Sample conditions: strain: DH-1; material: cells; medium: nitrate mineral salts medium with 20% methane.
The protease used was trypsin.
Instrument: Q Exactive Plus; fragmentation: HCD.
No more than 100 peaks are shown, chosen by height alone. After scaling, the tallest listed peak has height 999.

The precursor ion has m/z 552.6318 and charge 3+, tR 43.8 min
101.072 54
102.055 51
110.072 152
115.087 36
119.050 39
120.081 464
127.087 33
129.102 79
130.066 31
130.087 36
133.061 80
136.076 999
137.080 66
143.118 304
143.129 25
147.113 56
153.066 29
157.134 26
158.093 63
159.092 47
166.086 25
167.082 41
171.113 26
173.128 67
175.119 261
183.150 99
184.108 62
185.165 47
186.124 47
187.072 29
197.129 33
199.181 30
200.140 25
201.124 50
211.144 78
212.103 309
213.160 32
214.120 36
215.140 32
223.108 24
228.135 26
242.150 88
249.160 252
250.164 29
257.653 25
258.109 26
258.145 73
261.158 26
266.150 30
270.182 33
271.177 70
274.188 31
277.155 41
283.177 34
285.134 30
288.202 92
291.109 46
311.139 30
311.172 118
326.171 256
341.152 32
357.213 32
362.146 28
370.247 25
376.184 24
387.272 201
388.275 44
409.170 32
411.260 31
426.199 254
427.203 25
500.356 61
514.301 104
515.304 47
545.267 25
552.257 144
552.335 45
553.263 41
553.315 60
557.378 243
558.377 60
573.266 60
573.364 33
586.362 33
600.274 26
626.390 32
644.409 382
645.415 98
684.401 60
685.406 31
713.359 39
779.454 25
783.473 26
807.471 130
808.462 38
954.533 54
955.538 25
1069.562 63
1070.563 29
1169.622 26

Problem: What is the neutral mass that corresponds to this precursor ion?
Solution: Subtract 1.00728 from the m/z and multiply the result by 3: 1654.874 Da.

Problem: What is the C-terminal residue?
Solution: Arginine, written R.

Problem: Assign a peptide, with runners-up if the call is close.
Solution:
1. LYPNVDFYSGIVLR | almost certain, 99%

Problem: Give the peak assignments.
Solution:
* 175.119 = y1
* 288.202 = y2
* 387.272 = y3
* 500.356 = y4
* 557.378 = y5
* 644.409 = y6
* 807.471 = y7
* 954.533 = y8
* 1069.562 = y9
* 277.155 = b2
* 158.093 = y1-17
* 271.177 = y2-17
* 370.247 = y3-17
* 249.160 = a2
* 143.118 = internal GI-28
* 171.113 = internal GI
* 184.108 = internal PN-28
* 185.165 = internal IV-28
* 186.124 = internal NV-28
* 212.103 = internal PN
* 213.160 = internal IV
* 214.120 = internal NV
* 258.145 = internal SGI
* 270.182 = internal GIV
* 311.139 = internal FY
* 311.172 = internal PNV
* 357.213 = internal SGIV
* 426.199 = internal PNVD
* 573.266 = internal PNVDF
* 120.081 = F immonium
* 136.076 = Y immonium
* 137.080 = Y immonium isotope
* 250.164 = a2 isotope
* 388.275 = y3 isotope
* 427.203 = internal PNVD isotope
* 558.377 = y5 isotope
* 645.415 = y6 isotope
* 955.538 = y8 isotope
* 1070.563 = y9 isotope

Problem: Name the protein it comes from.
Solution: Citrate synthase (EDE11_101269, A0ABY2CW05, Methylomonas methanica), residues 361 to 374; it is shared, with other genes numbering 2.

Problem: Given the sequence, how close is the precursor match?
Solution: Calculated m/z 552.6312 implies an error of +1.0 ppm.

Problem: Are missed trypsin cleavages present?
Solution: No, none.